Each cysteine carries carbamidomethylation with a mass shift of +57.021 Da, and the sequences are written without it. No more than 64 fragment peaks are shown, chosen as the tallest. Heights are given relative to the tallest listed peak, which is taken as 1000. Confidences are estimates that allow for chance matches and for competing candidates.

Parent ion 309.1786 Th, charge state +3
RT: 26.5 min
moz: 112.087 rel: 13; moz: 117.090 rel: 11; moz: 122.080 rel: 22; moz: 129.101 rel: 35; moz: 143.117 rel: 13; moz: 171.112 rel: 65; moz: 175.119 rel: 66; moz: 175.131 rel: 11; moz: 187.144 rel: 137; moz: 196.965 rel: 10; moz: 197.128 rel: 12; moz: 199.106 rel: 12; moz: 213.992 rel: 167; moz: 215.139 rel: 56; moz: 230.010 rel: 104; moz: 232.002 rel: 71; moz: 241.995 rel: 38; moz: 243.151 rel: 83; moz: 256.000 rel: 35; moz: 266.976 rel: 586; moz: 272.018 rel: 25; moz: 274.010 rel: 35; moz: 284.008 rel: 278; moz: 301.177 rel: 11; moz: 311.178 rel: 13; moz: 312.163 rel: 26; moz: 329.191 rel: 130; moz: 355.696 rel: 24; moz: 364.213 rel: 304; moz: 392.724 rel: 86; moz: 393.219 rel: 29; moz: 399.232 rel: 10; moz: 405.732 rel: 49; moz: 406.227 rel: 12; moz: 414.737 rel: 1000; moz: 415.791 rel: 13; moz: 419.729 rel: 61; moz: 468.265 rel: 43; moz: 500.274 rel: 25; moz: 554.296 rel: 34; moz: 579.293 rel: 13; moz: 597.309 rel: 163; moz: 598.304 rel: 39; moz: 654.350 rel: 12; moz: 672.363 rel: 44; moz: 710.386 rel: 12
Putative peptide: PTLERPGR
How sure: 99%
Elemental formula: C39H68N14O12
Backbone bonds with an ion: 5 of 7
Protein match: Nicotinamide/nicotinic acid mononucleotide adenylyltransferase 1 (NMNAT1, Q9HAN9)
Position in protein: 118-125
Species: Homo sapiens
Neutral mass: 924.514 Da
Order not fixed by the main ion series: L3-E4, P6-G7
Identified fragments: 112.09 (Imm-R-NH3); 171.11 (a2+); 175.12 (y1+); 187.14 (internal TL-CO); 197.13 (internal TL-H2O); 199.11 (b2+); 215.14 (internal TL); 243.15 (y4++); 312.16 (y3-NH3+); 329.19 (y3+); 355.70 (y6-NH3++); 364.21 (y6++); 399.23 (internal LER); 405.73 (y7-H2O++); 406.23 (y7-NH3++); 414.74 (y7++); 468.27 (y4-NH3+); 597.31 (y5-NH3+); 710.39 (y6-NH3+)

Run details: Source organism: Homo sapiens. Fragmentation was carried out by HCD.